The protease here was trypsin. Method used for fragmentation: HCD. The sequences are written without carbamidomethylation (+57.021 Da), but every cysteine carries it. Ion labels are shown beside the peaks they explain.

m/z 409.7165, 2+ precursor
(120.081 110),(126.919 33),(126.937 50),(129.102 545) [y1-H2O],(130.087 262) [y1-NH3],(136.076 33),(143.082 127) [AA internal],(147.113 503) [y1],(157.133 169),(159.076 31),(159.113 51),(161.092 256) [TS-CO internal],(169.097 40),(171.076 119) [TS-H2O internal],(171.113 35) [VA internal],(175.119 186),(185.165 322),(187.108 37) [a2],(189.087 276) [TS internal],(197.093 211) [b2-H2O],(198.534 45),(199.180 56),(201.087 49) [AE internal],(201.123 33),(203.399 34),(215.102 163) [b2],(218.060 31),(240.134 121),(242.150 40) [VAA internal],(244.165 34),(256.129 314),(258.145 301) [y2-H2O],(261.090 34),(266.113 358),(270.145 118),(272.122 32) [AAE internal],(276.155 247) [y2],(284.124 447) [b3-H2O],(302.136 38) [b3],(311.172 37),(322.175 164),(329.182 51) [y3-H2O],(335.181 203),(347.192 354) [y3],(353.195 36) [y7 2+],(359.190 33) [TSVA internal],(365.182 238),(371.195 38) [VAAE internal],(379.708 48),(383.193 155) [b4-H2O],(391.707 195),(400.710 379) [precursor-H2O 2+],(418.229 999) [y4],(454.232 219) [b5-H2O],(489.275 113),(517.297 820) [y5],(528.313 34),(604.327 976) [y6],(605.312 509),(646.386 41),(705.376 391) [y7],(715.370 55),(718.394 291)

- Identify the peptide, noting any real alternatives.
  [Acetyl]-ATSVAAEK - almost certain

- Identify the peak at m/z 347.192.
  m/z 347.192: y3, the last 3 residues (AEK), charge 1+.

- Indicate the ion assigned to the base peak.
  The ion y4 gives the peak at m/z 418.229; it corresponds to the last 4 residues (AAEK), charge 1+.